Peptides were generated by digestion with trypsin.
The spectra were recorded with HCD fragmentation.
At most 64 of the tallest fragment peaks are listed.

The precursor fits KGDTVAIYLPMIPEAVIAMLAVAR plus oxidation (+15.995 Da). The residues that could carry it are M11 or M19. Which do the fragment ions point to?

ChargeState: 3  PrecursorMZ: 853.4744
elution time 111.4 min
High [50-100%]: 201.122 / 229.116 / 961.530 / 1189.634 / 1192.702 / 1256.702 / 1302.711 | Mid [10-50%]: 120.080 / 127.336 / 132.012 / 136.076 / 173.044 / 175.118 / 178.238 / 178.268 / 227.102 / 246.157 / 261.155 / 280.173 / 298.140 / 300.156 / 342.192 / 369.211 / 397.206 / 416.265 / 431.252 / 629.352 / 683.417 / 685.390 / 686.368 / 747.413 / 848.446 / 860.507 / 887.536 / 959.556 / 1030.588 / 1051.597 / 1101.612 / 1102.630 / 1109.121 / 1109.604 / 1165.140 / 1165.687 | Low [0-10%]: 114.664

Site: M19. Peptide: KGDTVAIYLPMIPEAVIAM(+15.99)LAVAR. M19 accounts for b11 at 1189.634, y12 at 1256.702 and b12 at 1302.711, which M11 cannot do.

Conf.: very strong
Assignments:
mz,ion
175.118,y1
246.157,y2
416.265,y4
747.413,y7
860.507,y8
959.556,y9
1030.588,y10
1256.702,y12
685.390,b7
848.446,b8
961.530,b9
1189.634,b11
1302.711,b12
683.417,y7-CH4SO
1192.702,y12-CH4SO
201.122,internal TV
227.102,internal PE
298.140,internal PEA
300.156,internal EAV
397.206,internal PEAV
136.076,imm(Y)